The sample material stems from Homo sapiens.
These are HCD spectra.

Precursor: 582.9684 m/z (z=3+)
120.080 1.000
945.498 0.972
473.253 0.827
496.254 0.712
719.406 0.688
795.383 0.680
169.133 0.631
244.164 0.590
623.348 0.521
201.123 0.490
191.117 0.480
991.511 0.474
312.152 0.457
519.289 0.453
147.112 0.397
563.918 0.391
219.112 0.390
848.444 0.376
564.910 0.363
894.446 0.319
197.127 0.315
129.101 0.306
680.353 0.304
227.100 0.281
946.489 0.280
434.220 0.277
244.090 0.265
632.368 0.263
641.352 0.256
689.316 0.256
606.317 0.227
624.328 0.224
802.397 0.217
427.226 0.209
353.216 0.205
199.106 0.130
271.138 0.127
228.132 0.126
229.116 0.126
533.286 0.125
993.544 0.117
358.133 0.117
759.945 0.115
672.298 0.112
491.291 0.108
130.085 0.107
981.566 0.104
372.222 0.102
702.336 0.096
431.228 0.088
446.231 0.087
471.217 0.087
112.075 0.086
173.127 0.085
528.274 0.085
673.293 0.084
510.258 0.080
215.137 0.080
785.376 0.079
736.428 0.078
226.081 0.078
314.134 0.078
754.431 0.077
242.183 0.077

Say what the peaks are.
[(147.11, "y1+ +K"), (244.16, "y2+ +P"), (372.22, "y4+ +GA"), (519.29, "y5+ +F"), (632.37, "y6+ +I"), (719.41, "y7+ +S"), (848.44, "y8+ +E"), (945.50, "y9+ +P"), (473.25, "y9++"), (219.11, "b2+ +AF"), (689.32, "b6+"), (802.40, "b7+ +L"), (129.10, "y1-H2O+"), (130.09, "y1-NH3+"), (672.30, "b6-NH3+"), (785.38, "b7-NH3+"), (191.12, "a2+"), (173.13, "SI-CO internal"), (199.11, "PE-CO internal"), (201.12, "SI internal"), (226.08, "NE-H2O internal"), (227.10, "PE internal"), (228.13, "LN internal"), (244.09, "NE internal"), (314.13, "PES internal"), (358.13, "NEN internal"), (471.22, "LNEN internal"), (120.08, "Imm-F")]

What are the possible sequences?
AFLNENLPESIFGAPK 90%

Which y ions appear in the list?
y1, y2, y4, y5, y6, y7, y8 and y9.

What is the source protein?
Splicing factor 3B subunit 3 (SF3B3, Q15393), residues 841 to 856.